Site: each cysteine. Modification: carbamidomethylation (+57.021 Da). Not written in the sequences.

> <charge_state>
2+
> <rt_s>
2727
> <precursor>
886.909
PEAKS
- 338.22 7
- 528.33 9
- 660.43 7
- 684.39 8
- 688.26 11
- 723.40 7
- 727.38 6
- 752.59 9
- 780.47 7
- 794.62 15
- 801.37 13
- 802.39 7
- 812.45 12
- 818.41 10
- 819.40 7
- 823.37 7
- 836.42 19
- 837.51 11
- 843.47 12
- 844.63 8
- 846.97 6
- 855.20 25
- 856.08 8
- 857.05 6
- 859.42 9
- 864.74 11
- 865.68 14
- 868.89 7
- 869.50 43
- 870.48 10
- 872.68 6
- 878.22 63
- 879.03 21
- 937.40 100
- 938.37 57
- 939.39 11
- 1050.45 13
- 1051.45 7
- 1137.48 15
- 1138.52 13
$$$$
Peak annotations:
  338.22 y2 +YR
  937.40 y7
  1050.45 y8 +L
  1137.48 y9 +S
  723.40 b6
  836.42 b7 +L
  818.41 b7-18
  878.22 precursor-18^2+
  837.51 b7 13C
  938.37 y7 13C
  1051.45 y8 13C
  1138.52 y9 13C
First choice: QFSCLSLPSNWDYR
Certainty: fairly confident
Modified residues: only the fixed ones
Monoisotopic mass: 1771.7988 Da
Share of listed intensity explained: 51%
Order taken from the database: Q1-L5, P8-D12, Y13-R14

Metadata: Recorded for this sample: run type: standard; material: synthetic tryptic peptide pool. Spectra from Orbitrap Fusion ETD, fragmentation method CID. Low-resolution MS/MS; allow 0.5 m/z on fragment masses. Origin: chemical peptide synthesis.